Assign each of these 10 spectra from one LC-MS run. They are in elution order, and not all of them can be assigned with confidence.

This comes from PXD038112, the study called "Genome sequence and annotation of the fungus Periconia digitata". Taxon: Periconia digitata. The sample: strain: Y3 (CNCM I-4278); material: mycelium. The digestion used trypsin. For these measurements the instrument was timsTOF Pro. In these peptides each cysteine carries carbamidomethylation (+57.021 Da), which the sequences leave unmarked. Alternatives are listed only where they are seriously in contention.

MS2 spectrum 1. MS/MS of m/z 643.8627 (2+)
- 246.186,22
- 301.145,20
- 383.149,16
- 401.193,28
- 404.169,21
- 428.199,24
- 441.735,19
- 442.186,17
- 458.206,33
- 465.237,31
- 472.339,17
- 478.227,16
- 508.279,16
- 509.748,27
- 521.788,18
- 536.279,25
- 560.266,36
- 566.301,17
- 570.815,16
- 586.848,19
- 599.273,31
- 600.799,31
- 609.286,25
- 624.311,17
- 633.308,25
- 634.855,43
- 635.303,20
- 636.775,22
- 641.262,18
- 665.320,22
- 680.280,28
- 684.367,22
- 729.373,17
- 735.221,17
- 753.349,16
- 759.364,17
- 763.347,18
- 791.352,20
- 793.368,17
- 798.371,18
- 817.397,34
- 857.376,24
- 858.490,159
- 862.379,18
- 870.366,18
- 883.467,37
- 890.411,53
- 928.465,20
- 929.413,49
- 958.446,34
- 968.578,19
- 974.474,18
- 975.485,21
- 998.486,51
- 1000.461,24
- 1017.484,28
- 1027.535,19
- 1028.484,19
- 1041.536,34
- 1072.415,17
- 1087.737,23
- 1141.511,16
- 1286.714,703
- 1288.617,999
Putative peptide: NSVKPDSSIIVK
Est. probability: 0.65
Ions assigned: 246.186 y2, 858.490 y8, 586.848 y11^2, 301.145 b3, 928.465 b9, 570.815 b11^2, 968.578 y9-H2O, 508.279 b5-H2O, 624.311 b6-NH3, 798.371 b8-NH3, 634.855 parent-H2O^2

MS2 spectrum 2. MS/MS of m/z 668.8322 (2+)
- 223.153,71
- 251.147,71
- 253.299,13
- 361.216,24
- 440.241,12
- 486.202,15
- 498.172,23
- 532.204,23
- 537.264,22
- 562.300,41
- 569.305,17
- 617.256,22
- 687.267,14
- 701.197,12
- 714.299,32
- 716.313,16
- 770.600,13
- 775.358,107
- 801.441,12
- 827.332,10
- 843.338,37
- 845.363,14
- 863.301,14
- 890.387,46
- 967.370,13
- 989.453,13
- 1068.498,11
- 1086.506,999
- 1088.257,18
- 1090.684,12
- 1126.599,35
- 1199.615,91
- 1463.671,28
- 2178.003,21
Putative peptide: HIPVDGVMDEPK
Est. probability: 0.90
Matched intensity: 71% | Bonds covered: 4 of 11 | Specificity: one end was not made by the enzyme
Ions assigned: 775.358 y7, 890.387 y8, 989.453 y9, 1086.506 y10, 251.147 b2, 562.300 b5, 1068.498 y10-H2O, 223.153 a2

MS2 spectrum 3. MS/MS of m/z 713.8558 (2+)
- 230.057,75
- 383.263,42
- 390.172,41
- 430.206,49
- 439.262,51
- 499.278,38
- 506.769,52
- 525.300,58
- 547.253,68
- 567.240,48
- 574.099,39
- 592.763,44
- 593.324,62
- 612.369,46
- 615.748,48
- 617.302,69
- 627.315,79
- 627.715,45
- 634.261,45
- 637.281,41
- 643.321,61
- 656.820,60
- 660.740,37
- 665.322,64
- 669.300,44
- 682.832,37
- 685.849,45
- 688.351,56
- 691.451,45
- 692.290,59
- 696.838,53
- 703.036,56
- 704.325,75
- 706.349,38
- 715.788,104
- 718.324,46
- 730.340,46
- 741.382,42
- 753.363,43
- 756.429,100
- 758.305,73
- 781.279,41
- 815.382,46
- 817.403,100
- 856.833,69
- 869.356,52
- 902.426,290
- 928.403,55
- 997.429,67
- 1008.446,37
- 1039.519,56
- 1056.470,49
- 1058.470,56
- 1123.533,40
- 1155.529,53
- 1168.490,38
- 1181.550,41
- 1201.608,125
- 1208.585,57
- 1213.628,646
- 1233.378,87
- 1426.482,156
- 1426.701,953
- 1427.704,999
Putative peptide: PQSGDWSGIQVPR
Est. probability: 0.70
Ions assigned: 612.369 y5, 756.429 y7, 1201.608 y11, 665.322 y12^2, 758.305 b7, 928.403 b9, 1056.470 b10, 1155.529 b11, 1039.519 y9-H2O, 656.820 y12-NH3^2, 1426.701 parent, 1427.704 parent+i

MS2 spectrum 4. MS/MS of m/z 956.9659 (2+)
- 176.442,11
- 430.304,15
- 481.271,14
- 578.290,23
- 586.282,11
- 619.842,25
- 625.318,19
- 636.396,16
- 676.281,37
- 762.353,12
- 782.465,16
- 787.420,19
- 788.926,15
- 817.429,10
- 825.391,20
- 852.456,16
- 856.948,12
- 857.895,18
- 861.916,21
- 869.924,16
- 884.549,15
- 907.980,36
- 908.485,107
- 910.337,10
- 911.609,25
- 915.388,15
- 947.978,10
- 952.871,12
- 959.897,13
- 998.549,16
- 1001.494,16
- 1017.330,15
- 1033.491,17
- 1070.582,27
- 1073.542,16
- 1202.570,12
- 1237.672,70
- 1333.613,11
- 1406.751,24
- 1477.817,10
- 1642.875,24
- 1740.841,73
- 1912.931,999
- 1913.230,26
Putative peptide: TAS[Phospho]PAPAPAASEPAPSLVAK
Est. probability: 0.80
Ions assigned: 430.304 y4, 782.465 y8, 998.549 y10, 1237.672 y13, 787.420 y17^2, 1740.841 y18, 676.281 b7, 915.388 b10, 1642.875 y18-H3PO4, 861.916 y18-H2O^2, 578.290 b7-H3PO4, 817.429 b10-H3PO4, 1033.491 b12-H3PO4, 907.980 parent-H3PO4^2, 947.978 parent-H2O^2, 1912.931 parent

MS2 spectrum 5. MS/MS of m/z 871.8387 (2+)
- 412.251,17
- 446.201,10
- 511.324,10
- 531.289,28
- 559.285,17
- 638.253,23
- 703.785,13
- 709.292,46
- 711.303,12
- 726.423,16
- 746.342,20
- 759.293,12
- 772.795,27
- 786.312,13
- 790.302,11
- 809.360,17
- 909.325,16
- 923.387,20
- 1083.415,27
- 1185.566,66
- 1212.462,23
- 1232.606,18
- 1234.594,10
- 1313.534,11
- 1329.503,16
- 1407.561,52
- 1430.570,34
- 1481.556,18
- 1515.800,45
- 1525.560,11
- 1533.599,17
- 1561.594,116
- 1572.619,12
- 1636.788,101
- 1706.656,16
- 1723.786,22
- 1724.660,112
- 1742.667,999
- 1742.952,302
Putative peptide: WGDATECDVASHTMY
Est. probability: 0.90
Matched intensity: 57% | Bonds covered: 8 of 14 | Specificity: one end was not made by the enzyme
Ions assigned: 638.253 y5, 709.292 y6, 923.387 y8, 1083.415 y9, 1212.462 y10, 1329.503 b12, 1430.570 b13, 1561.594 b14, 1481.556 y13-H2O, 1533.599 a14, 1742.667 parent

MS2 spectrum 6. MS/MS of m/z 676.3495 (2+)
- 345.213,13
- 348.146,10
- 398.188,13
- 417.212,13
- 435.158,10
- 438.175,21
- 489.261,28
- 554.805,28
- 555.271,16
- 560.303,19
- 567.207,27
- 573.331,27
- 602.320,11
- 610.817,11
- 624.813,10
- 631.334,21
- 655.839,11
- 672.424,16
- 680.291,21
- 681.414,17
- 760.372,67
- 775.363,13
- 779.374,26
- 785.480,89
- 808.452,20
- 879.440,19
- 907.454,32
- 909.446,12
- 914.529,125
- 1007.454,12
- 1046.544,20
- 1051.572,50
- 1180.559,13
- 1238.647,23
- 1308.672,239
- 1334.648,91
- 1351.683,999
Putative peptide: [Carbamyl]-AEGHELVVEGLR
Est. probability: 0.75
Ions assigned: 573.331 y5, 785.480 y7, 914.529 y8, 1051.572 y9, 554.805 y10^2, 438.175 b4, 567.207 b5, 680.291 b6, 779.374 b7, 1007.454 b9, 610.817 y11-NH3^2, 1351.683 parent

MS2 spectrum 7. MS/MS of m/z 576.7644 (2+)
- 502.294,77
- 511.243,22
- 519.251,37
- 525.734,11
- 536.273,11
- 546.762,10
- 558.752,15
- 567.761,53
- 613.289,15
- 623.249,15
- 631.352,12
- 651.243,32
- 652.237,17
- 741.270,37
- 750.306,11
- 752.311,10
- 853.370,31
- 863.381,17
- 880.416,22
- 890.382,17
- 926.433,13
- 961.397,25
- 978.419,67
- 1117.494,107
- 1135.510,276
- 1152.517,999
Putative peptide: none found

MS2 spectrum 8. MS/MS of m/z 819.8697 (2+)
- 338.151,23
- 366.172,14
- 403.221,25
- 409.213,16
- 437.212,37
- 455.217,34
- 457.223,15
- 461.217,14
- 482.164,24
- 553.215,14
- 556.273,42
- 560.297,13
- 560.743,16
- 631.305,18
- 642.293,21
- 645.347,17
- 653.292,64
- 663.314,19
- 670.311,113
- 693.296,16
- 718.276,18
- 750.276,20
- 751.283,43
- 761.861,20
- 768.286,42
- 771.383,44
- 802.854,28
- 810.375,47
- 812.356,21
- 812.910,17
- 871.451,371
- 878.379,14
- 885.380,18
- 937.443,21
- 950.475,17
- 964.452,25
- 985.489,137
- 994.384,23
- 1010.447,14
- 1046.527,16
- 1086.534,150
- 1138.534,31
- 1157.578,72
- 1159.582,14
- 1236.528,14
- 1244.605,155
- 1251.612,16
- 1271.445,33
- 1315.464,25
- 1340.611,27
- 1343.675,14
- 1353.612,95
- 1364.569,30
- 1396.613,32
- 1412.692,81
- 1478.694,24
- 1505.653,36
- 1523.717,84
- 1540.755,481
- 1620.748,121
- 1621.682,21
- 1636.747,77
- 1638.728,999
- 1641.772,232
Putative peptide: AGS[Phospho]VSATNPEELLDR
Est. probability: 0.98
Matched intensity: 54% | Bonds covered: 8 of 14
Ions assigned: 645.347 y5, 871.451 y7, 985.489 y8, 1086.534 y9, 1157.578 y10, 1244.605 y11, 1343.675 y12, 482.164 b5, 768.286 b8, 994.384 b10, 1236.528 b12, 1412.692 y13-H3PO4, 455.217 b6-H3PO4, 556.273 b7-H3PO4, 670.311 b8-H3PO4, 750.276 b8-H2O, 1138.534 b12-H3PO4, 1251.612 b13-H3PO4, 1638.728 parent

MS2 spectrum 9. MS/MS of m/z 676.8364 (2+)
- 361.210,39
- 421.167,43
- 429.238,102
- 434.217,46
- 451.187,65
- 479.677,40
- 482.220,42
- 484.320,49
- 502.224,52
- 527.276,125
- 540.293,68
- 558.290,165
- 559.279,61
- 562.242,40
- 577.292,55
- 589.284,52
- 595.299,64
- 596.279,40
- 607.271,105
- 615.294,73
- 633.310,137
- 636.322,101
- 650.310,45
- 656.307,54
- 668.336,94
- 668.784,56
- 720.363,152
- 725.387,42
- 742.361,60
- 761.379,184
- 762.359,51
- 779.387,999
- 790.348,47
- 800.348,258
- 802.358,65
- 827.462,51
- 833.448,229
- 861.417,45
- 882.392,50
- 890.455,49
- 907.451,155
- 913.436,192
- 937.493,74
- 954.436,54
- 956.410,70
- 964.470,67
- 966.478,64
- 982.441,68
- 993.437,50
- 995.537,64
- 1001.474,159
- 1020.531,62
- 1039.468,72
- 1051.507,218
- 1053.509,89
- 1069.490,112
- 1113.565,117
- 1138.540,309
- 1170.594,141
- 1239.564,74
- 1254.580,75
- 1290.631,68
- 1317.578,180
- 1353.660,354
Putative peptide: LTSSMLLDMVDK
Est. probability: 0.99
Matched intensity: 20% | Bonds covered: 9 of 11 | Specificity: one end was not made by the enzyme
Ions assigned: 361.210 y3, 607.271 y5, 720.363 y6, 833.448 y7, 964.470 y8, 1051.507 y9, 1138.540 y10, 1239.564 y11, 861.417 b8, 502.224 b5-H2O, 668.336 parent-NH3^2

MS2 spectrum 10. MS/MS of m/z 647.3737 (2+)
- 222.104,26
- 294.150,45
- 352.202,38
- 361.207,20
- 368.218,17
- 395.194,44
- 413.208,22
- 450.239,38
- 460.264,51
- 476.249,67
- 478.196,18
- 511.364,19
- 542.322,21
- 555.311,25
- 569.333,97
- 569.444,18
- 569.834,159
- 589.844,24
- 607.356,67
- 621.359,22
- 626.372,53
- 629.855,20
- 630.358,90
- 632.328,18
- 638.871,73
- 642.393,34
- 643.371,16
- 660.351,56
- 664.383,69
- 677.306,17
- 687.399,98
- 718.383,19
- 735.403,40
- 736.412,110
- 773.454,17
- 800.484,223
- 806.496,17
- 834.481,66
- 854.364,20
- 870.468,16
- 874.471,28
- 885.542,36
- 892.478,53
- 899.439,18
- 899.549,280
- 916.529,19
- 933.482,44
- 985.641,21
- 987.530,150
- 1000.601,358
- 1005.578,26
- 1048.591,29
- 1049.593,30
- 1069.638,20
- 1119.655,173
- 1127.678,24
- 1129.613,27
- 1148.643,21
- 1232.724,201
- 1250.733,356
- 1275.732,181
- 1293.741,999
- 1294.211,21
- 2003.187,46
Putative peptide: [Carbamyl]-IHTVIGAVVDVK
Est. probability: 0.75
Ions assigned: 361.207 y3, 687.399 y7, 800.484 y8, 899.549 y9, 1000.601 y10, 569.333 y11^2, 607.356 b5, 664.383 b6, 735.403 b7, 368.218 b7^2, 834.481 b8, 1048.591 b10, 542.322 y5-NH3, 1119.655 y11-H2O, 638.871 parent-NH3^2, 1293.741 parent, 1049.593 b10+i